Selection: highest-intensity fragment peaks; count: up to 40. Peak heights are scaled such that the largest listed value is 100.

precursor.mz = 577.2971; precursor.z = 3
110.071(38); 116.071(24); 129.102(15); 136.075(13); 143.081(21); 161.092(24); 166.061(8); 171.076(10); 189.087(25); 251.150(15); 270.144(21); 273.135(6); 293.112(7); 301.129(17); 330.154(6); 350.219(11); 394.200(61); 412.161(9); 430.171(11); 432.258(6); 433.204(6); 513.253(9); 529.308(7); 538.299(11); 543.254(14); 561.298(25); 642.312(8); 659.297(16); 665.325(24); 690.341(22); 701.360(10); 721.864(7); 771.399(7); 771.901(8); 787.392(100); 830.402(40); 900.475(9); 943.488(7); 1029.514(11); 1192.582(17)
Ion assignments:
  787.39 y6
  394.20 y6++
  830.40 b7
  110.07 immonium H
  561.30 y4
  189.09 b2
  665.33 y10++
  161.09 a2
  690.34 y5
  270.14 b3-H2O
  1192.58 y9
  301.13 int HY
  129.10 y1-H2O
  251.15 int IH
  543.25 int IHYE
  136.08 immonium Y
  350.22 int VIH
  430.17 int HYE
  1029.51 y8
  538.30 b5
  171.08 b2-H2O
  701.36 b6
  412.16 int HYE-H2O
  900.48 y7
  771.90 y12++ M+1
  771.40 y12++
  943.49 b8
  293.11 int YE
  721.86 y11++
  273.14 int HY-CO
  432.26 y3
Peptide: STVIHYEIPEEREK - 99%
Formula: C76H120N20O26
Matched intensity: 85%
Precursor neutral mass: 1728.869 Da

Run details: Taxonomy: Homo sapiens. MS/MS fragmentation: HCD.